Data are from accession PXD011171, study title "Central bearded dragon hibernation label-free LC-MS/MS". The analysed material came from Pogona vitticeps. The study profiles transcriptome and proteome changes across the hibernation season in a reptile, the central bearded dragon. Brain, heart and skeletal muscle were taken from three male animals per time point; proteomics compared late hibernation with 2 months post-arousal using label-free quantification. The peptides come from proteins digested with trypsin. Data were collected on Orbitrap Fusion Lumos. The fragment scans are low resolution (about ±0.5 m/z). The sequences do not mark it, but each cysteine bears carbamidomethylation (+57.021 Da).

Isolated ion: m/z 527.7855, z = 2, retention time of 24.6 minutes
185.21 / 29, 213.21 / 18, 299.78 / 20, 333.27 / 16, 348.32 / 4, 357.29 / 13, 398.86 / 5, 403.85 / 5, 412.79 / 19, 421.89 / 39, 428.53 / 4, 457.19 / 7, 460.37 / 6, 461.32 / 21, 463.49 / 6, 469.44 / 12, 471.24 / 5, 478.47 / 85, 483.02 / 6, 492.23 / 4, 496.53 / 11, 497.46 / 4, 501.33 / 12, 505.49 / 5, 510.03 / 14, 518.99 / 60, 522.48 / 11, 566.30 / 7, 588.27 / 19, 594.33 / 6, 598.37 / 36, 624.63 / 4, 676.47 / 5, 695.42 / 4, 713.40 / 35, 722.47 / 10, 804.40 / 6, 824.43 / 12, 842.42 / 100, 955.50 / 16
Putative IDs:
- VLEDHKGTR (confident, 99%)
PTMs: none
Molecular formula: C44H75N15O15
Monoisotopic mass: 1053.5567 Da
Share of listed intensity explained: 81%
Cleavages seen: 6 of 8
Organism: Pogona vitticeps
Observed mass: 1053.556 Da
Residues the ladder does not order: G7-R9
Assigned peaks: y7 at 842.42 | y8++ at 478.47 | precursor-H2O++ at 518.99 | y7++ at 421.89 | y5 at 598.37 | y6 at 713.40 | a2 at 185.21 | y4 at 461.32 | y5++ at 299.78 | y7-H2O++ at 412.79 | b2 at 213.21 | y8 at 955.50 | y3 at 333.27 | y6++ at 357.29 | y8-H2O++ at 469.44 | y7-H2O at 824.43 | b6 at 722.47 | a5 at 566.30 | b4 at 457.19 | b5 at 594.33 | y6-H2O at 695.42 | y6-H2O++ at 348.32